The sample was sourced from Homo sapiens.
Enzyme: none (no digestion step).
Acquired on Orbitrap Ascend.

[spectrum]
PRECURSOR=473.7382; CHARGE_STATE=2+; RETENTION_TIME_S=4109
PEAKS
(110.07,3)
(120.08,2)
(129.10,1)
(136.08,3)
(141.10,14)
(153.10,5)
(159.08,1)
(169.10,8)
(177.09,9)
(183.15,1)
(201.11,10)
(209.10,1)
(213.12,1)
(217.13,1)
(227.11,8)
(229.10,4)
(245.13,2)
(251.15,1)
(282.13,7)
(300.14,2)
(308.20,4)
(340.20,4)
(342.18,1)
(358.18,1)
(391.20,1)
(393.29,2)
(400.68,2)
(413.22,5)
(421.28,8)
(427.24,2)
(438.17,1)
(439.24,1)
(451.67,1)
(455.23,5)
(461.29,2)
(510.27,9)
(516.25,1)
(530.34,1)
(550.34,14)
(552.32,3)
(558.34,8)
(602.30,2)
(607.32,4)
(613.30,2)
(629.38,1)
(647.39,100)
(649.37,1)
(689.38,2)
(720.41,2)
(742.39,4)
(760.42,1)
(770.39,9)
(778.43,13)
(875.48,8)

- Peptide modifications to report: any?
  No reportable modification.

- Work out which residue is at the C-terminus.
  Alanine, written A.

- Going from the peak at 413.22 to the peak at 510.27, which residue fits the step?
  The interval measures 97.05 and matches proline (P), residue mass 97.05.

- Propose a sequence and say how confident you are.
  FPAPPPYSA
P(correct): 99%
Other candidates: none found

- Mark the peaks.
  F immonium at 120.08; Y immonium at 136.08; y2-H2O+ at 159.08; y2+ at 177.09; a2+ at 217.13; b2+ at 245.13; b4+ at 413.22; b5+ at 510.27; y5-H2O+ at 516.25; b6+ at 607.32; y6-H2O+ at 613.30; a7+ at 742.39; b7+ at 770.39
Probable co-eluting peptide: APMPPIIHA, 2+, precursor 473.76. Ions: b2+ at 169.10; y2+ at 227.11; b3+ at 300.14; y3+ at 340.20; y5+ at 550.34; y6+ at 647.39; b7+ at 720.41; y7+ at 778.43; y8+ at 875.48